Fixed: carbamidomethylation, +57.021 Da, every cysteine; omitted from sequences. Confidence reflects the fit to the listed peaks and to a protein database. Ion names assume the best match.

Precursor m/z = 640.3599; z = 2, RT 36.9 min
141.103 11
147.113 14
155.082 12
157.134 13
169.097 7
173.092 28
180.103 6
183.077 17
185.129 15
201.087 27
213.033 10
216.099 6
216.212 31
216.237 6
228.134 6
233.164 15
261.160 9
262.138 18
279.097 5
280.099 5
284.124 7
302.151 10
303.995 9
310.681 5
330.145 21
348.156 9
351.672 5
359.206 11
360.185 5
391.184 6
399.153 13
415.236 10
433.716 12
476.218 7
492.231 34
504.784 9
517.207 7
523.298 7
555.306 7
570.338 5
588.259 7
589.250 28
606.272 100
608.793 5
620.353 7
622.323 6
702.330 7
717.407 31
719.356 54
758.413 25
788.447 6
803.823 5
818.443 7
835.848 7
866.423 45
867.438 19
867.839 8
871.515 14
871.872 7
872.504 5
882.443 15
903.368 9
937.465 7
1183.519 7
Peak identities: {"570.34": "y5", "758.41": "y7 +ST", "871.52": "y8 +L", "504.78": "y9++ +H", "555.31": "y10++ +T"}
Candidate: VATHLSTPQGLR - 90%
Modified residues: none
Chemical formula: C55H94N18O17
Calculated monoisotopic mass: 1278.7044 Da
Precursor mass error: +0.6 ppm
Matched intensity: 7%
Bond coverage: 5 of 11
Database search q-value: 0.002
Protein match: Tenascin-R (TNR, E1BKN2)
Protein positions: 411-422
Taxon: Bos taurus
Measured neutral mass: 1278.705 Da
Stretches of unproven order: V1-A2, S6-T7, P8-R12

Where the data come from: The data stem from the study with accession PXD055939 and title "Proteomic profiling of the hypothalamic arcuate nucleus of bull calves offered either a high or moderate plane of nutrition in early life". The sample is from Bos taurus. Cleaved with trypsin. Instrument: Q Exactive HF; fragmentation: HCD.